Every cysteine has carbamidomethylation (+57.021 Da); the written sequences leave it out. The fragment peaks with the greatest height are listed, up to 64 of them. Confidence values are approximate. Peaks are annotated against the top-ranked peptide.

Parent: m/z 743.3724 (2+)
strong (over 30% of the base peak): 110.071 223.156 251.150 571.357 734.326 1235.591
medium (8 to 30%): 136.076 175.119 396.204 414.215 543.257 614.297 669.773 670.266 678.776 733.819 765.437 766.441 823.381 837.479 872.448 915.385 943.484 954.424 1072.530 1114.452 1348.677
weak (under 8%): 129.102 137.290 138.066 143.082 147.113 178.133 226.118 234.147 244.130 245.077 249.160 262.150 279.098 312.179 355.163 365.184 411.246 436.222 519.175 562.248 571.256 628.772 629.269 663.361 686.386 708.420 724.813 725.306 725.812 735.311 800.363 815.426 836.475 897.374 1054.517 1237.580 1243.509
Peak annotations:
y(1): 175.119
y(2): 262.150
y(5): 571.357
y(6): 686.386
y(7): 815.426
y(8): 872.448
y(9): 943.484
y(10): 1072.530
y(11): 1235.591
y(12): 1348.677
b(2): 251.150
b(3): 414.215
b(4): 543.257
b(5): 614.297
b(7): 800.363
b(8): 915.385
y(10)-H2O: 1054.517
b(3)-H2O: 396.204
b(8)-H2O: 897.374
a(2): 223.156
ED internal: 245.077
imm(H): 110.071
imm(Y): 136.076
Candidates, best first:
1) HLYEAGEDPVLSR (99%)
PTMs: none
Chemical formula: C65H100N18O22
Monoisotopic mass: 1484.7260 Da
Precursor error: +2.9 ppm
Explained intensity: 65%
Backbone bonds with an ion: 10 of 12
From protein: Epididymis-specific alpha-mannosidase (Man2b2, O54782)
Position in protein: 929-941
Observed mass: 1484.730 Da
Order not shown by the fragments: P9-L11

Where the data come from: Sample origin: Mus musculus. Conditions of this sample: material: primary myoblasts; genotype: floxed control (Tnf flox); time: 2 days differentiation; extract: cytoplasmic protein fraction. Digestion of the proteins employed trypsin. Setup: Orbitrap Exploris 480, HCD.